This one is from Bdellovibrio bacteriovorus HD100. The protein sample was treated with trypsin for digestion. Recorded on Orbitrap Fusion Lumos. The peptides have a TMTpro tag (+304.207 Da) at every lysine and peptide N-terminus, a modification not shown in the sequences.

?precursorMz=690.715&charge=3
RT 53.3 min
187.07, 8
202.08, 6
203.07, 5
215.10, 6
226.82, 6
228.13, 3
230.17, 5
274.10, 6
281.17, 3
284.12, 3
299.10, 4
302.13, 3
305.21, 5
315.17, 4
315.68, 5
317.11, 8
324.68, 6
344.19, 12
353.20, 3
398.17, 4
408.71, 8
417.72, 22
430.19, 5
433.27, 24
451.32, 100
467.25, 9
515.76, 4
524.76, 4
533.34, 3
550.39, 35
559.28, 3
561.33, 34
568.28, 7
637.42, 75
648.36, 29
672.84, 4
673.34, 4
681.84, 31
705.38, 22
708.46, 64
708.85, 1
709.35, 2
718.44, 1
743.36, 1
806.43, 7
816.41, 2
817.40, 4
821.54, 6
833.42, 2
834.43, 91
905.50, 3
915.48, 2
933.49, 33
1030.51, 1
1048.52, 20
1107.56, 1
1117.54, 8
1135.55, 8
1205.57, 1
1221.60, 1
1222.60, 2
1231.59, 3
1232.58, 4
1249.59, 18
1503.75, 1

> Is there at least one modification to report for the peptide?
None.

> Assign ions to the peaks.
  187.07 internal GE
  202.08 internal SN
  203.07 internal DS
  215.10 internal VD
  228.13 internal NL
  274.10 internal SGE
  284.12 internal VDS-H2O
  299.10 internal DSN-H2O
  302.13 internal VDS
  305.21 whole tag
  315.17 internal SNL
  317.11 internal DSN
  430.19 internal DSNL
  433.27 b1
  451.32 y1
  533.34 a2
  550.39 y2
  561.33 b2
  637.42 y3
  648.36 b3
  705.38 b4
  708.46 y4
  806.43 a5
  816.41 b5-H2O
  817.40 b5-NH3
  821.54 y5
  834.43 b5
  905.50 a6
  915.48 b6-H2O
  933.49 b6
  1030.51 b7-H2O
  1048.52 b7
  1107.56 a8
  1117.54 b8-H2O
  1135.55 b8
  1221.60 a9
  1222.60 a9 iso1
  1231.59 b9-H2O
  1232.58 b9-NH3
  1249.59 b9

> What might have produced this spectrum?
QQSGEVDSNLASVK (prob. 99%)

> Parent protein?
Outer membrane protein beta-barrel domain-containing protein (Bd0293, Q6MR08), residues 41 to 54.

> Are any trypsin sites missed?
No.